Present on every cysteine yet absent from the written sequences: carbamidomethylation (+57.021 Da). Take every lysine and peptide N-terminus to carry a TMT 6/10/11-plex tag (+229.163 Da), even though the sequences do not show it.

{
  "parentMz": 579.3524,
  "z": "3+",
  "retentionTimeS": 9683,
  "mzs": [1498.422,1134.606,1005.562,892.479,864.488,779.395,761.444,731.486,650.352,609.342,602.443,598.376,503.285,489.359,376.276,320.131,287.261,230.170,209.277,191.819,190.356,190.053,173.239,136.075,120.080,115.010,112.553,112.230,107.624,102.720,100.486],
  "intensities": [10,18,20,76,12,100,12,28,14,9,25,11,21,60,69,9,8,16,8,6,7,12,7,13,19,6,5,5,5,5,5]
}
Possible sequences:
#1 ICFELLELLK: high, 99%
Modifications: only the fixed ones
Molecular formula: C76[13C]8H140N14[15N]2O20S
Monoisotopic mass: 1735.0360 Da
Precursor error: -0.3 ppm
Matched intensity: 77%
Bond coverage: 8 of 9
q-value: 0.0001
Protein match: Splicing factor 3b subunit 1 (SF3B1, A0ABI7YAB4)
Organism: Felis catus
Observed mass: 1735.035 Da
Assignments: 376.276 y1; 489.359 y2; 602.443 y3; 731.486 y4; 503.285 b2; 650.352 b3; 779.395 b4; 892.479 b5; 1005.562 b6; 1134.606 b7; 864.488 a5; 120.080 Imm-F; 230.170 cleaved tag

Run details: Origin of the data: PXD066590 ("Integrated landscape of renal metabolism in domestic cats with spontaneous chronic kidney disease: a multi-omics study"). Sample: Felis catus. Experimental condition: material: kidney medulla. Protein digestion was performed with trypsin. Instrument: Orbitrap Fusion Lumos.